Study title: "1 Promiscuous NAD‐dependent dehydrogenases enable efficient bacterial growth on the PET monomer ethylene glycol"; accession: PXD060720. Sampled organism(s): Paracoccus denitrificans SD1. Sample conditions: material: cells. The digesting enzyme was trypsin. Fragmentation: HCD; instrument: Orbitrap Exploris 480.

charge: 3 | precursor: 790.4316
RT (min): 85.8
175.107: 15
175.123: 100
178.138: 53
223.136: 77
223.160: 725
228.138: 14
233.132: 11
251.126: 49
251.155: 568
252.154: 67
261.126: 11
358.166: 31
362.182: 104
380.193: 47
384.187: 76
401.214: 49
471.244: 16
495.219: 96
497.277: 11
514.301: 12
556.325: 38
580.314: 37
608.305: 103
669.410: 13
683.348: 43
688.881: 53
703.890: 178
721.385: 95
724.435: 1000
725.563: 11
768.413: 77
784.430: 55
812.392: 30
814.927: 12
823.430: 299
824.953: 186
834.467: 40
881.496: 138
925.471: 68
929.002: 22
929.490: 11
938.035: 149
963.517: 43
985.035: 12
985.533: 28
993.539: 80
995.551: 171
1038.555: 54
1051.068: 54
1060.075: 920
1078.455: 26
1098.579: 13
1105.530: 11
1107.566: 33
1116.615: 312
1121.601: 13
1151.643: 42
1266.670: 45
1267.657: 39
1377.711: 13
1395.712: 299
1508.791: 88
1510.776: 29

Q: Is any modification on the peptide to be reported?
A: Negative.

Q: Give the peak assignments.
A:
| m/z | ion |
|---|---|
| 401.214 | y3 +PER |
| 514.301 | y4 +L |
| 724.435 | y6 +PL |
| 993.539 | y9 +PGD |
| 497.277 | y9^2+ |
| 703.890 | y13^2+ |
| 768.413 | y14^2+ +E |
| 824.953 | y15^2+ +L |
| 881.496 | y16^2+ +I |
| 938.035 | y17^2+ +L |
| 995.551 | y18^2+ +D |
| 1060.075 | y19^2+ +E |
| 1116.615 | y20^2+ +I |
| 380.193 | b3 +HIE |
| 495.219 | b4 +D |
| 608.305 | b5 +L |
| 721.385 | b6 +I |
| 834.467 | b7 +L |
| 963.517 | b8 +E |
| 1107.566 | b10 +GS |
| 688.881 | b12^2+ +LR |
| 823.430 | b15^2+ +PGD |
| 985.035 | b18^2+ +PLL |
| 384.187 | y3-NH3 |
| 1051.068 | y19-H2O^2+ |
| 362.182 | b3-H2O |
| 814.927 | b15-NH3^2+ |
| 784.430 | p-H2O^3+ |
| 471.244 | int. IEDL |

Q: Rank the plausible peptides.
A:
1. HIEDLILEGSLRPGDPLLPER [99%]

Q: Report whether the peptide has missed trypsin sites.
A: Missed sites: 0.